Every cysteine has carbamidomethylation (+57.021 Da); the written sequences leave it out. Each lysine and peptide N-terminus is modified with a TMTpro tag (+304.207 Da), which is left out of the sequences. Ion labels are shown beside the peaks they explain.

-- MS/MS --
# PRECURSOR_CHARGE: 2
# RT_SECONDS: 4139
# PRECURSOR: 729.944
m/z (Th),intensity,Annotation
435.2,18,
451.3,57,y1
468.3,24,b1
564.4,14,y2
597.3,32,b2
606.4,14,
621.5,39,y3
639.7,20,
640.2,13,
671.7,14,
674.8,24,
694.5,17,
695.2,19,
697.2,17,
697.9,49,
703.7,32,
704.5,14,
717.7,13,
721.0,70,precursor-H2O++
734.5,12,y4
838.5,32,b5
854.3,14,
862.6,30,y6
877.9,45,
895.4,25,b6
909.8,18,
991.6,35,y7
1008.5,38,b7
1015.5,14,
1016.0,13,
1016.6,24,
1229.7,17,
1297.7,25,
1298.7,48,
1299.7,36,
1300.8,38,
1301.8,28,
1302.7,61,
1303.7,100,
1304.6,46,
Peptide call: YEGALGIK
P(correct): 99%
Mods: only the fixed ones
Calculated monoisotopic mass: 1457.8739 Da
Explained intensity: 34%
Bond coverage: 6 of 7
Organism: Streptomyces formicae
Order taken from the database: G3-A4

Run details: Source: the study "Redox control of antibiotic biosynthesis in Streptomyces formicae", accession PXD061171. Organism of origin: Streptomyces formicae. The protease used was trypsin. Acquisition details: instrument Orbitrap Eclipse, fragmentation CID. Fragments were measured at unit resolution, so match them within 0.5 m/z.